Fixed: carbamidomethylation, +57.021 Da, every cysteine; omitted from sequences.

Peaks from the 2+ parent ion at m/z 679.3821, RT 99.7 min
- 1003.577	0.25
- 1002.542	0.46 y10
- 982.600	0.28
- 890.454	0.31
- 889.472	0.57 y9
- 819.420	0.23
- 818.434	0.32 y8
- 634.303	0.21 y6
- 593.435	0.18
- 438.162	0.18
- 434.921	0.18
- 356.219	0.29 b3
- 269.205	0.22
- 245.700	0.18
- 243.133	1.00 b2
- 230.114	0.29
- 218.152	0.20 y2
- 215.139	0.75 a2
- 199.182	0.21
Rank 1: ELILAAIDSVDAK (prob. 99%)
Mass error: -0.3 ppm
Matched intensity: 60%
Backbone bonds with an ion: 6 of 12
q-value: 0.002
Source protein: SAM-dependent MTase RsmB/NOP-type domain-containing protein (RvY_09626-1, A0A1D1VFF0)
Organism: Ramazzottius varieornatus
Observed mass: 1356.750 Da
Residues the ladder does not order: E1-L2, A6-I7, D8-D11, A12-K13

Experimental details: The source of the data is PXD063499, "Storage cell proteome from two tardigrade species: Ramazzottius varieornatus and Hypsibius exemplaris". Species listed for the study: Ramazzottius varieornatus and Hypsibius exemplaris. Two tardigrade species with different desiccation tolerance were compared by proteomics of their isolated storage cells, aiming to identify protein differences that could explain the tolerance disparity. Storage cells were isolated from starved adult animals of each species. Experimental condition: material: storage cells; treatment: starved 48 h. Digestion of the proteins employed trypsin. The spectra come from Orbitrap Exploris 480, and fragmentation was by HCD.